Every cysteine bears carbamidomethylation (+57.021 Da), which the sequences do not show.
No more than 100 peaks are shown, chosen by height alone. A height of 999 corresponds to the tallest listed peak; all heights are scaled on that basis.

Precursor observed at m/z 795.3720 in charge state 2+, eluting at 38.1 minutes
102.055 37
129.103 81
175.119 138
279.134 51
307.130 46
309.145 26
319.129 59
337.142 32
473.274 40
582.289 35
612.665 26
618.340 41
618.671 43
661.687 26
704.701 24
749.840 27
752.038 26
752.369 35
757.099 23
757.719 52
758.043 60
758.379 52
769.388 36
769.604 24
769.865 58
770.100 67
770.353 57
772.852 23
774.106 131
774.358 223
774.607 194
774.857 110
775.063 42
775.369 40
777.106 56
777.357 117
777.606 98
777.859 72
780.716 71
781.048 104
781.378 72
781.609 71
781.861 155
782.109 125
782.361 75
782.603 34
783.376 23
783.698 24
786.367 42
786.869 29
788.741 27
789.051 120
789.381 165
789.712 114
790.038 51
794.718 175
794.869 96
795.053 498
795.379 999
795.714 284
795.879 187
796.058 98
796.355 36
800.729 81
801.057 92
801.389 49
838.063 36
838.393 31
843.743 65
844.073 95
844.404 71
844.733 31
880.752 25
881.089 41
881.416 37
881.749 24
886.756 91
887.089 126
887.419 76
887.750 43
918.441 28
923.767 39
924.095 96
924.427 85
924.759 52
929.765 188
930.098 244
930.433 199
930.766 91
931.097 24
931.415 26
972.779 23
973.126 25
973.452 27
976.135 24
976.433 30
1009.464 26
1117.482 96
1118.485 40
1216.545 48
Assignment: TGSKVGEYADYGSQK
How sure: 0.90
Modifications: none
Theoretical neutral mass: 1588.7369 Da
Precursor error: -4.7 ppm
Matched intensity: 20%
Backbone bonds with an ion: 4 of 14
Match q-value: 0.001
Neutral mass: 1588.729 Da
Order taken from the database: T1-K4, G6-E7, Y8-D10, Y11-K15
Annotated peaks: y5 582.289; y8 931.415; y10 1117.482; y11 1216.545; b5 473.274; y1-H2O 129.103; p-H2O^2 786.367; p^2 795.379; E immonium 102.055; p-H2O^2 M+1 786.869; p^2 M+1 795.879; y10 M+1 1118.485

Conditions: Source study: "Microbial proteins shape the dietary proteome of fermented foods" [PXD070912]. Sample conditions: material: tempeh; extract: SDS lysate, S-Trap tryptic peptides. The proteins underwent trypsin digestion. Instrument and fragmentation method: Orbitrap Exploris 480, HCD.